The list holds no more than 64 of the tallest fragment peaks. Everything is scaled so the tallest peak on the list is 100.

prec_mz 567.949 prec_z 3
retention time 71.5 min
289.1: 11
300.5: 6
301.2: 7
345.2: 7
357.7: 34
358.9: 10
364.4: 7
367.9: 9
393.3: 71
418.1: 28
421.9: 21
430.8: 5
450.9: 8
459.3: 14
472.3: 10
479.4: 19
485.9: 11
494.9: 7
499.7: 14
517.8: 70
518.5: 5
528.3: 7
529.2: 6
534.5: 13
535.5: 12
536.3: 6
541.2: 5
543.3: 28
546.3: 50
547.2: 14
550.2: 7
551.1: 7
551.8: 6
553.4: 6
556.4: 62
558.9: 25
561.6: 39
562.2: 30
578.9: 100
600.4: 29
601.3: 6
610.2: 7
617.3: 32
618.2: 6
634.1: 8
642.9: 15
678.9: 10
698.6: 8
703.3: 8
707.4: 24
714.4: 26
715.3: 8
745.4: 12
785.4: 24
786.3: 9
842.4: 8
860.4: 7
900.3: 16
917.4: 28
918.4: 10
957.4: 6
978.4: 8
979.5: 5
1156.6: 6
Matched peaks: 289.1 [y2 +NR] | 418.1 [y3 +E] | 546.3 [y4 +Q] | 617.3 [y5 +A] | 745.4 [y6 +Q] | 860.4 [y7 +D] | 430.8 [y7 2+] | 917.4 [y8 +G] | 459.3 [y8 2+] | 494.9 [y9 2+ +A] | 551.8 [y10 2+ +N] | 472.3 [b2 +[TMT6plex]-EI] | 600.4 [b3 +Q] | 714.4 [b4 +N] | 357.7 [b4 2+] | 785.4 [b5 +A] | 393.3 [b5 2+] | 957.4 [b7 +GD] | 479.4 [b7 2+] | 1156.6 [b9 +QA] | 578.9 [b9 2+] | 642.9 [b10 2+ +Q] | 707.4 [b11 2+ +E] | 528.3 [y4-H2O] | 900.3 [y8-NH3] | 485.9 [y9-H2O 2+] | 421.9 [b6 2+ or y7-H2O 2+] | 562.2 [parent-H2O 3+] | 547.2 [y4 isotope] | 601.3 [b3 isotope] | 618.2 [y5 isotope] | 715.3 [b4 isotope] | 786.3 [b5 isotope] | 918.4 [y8 isotope]
What it could be:
  [TMT6plex]-EIQNAGDQAQENR (confident, 99%)
Modified residues: a TMT 6/10/11-plex tag on the N-terminus
Monoisotopic mass: 1700.8281 Da
Intensity explained: 63%
Protein's organism: Rattus norvegicus

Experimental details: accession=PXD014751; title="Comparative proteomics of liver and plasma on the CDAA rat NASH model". Sample from Rattus norvegicus. Sample conditions: strain: Han Wistar (RjHan:WI); time: 12 weeks on diet; diet: CDAA and CSAA animals mixed in one TMT plex. Proteolysis was carried out with trypsin. Fragment spectra were generated by CID and measured on Orbitrap Fusion Lumos. Fragments were measured at unit resolution, so match them within 0.5 m/z.